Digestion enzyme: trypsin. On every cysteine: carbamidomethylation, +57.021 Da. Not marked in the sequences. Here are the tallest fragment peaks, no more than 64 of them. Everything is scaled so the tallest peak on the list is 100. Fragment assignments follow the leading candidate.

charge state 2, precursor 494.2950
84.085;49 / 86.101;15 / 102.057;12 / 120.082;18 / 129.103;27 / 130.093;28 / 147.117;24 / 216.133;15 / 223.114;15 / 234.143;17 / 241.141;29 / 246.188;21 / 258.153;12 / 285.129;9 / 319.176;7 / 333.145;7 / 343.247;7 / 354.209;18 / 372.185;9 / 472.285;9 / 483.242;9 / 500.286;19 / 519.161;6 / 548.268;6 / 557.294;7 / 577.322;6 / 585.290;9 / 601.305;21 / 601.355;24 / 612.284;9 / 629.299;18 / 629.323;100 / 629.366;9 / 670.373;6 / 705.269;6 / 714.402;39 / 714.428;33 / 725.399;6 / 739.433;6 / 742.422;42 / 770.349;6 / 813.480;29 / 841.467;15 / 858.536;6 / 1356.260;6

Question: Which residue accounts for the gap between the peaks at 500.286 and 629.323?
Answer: gap=129.037; residue=glutamate (E); residue mass=129.043

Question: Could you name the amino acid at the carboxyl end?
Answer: Lysine [K].

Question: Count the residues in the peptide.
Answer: 8 residues long.

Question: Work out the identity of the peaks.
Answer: y1-H2O = 129.103 | b2 = 258.153 | a3 = 343.247 | b3-NH3 = 354.209 | a4 = 472.285 | b4 = 500.286 | b5 = 629.323 | b6 = 742.422 | a7 = 813.480 | b7 = 841.467

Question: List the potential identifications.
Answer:
1. TRLEELVK (prob. 90%)

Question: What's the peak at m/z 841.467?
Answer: Peak m/z 841.467 -> b7: the first 7 residues (TRLEELV), charge 1+.

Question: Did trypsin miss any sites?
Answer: Total missed: 1 (after R2).

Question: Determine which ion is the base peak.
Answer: m/z 629.323 is b5: the first 5 residues (TRLEE), charge 1+.